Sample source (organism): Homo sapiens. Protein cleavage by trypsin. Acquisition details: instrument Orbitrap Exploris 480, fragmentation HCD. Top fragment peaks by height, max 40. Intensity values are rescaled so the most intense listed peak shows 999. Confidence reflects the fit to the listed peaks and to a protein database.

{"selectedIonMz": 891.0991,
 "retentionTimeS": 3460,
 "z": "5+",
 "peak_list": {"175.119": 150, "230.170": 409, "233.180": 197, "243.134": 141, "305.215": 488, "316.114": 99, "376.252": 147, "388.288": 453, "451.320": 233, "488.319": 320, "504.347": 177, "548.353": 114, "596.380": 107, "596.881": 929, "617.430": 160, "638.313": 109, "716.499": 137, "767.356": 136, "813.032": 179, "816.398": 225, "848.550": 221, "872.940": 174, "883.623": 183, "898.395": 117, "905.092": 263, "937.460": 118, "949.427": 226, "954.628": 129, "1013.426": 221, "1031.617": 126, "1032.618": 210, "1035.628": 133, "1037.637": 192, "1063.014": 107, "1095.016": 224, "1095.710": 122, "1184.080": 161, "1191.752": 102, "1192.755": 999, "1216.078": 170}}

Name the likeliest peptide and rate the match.
(tmtpro)-AM(ox)DEMN(deam)GK(tmtpro)EIEGEEIEIVLAK(tmtpro)PPDK(tmtpro)K(tmtpro)
Conf.: high

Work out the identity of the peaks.
y1 451.320; y2 883.623; y4 1095.710; y4++ 548.353; y5 1192.755; y5++ 596.881; y6++ 813.032; y7++ 848.550; y8++ 905.092; y9++ 954.628; b1 376.252; b3 638.313; b4 767.356; b5 898.395; b6 1013.426; b9++ 816.398; b10++ 872.940; b11++ 937.460; b14++ 1095.016; b16++ 1216.078; b6-CH4SO 949.427; int. EI 243.134; int. EGE 316.114; int. AK(tmtpro) 504.347; int. LAK(tmtpro) 617.430; int. VLAK(tmtpro) 716.499; whole tag 305.215

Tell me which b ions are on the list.
b1, b3, b4, b5, b6, b9, b10, b11, b14 and b16.

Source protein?
Heterogeneous nuclear ribonucleoprotein R (HNRNPR, O43390), residues 390 to 415.

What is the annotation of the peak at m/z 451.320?
The identity of the m/z 451.320 peak is y1: the last residue (K), charge 1+.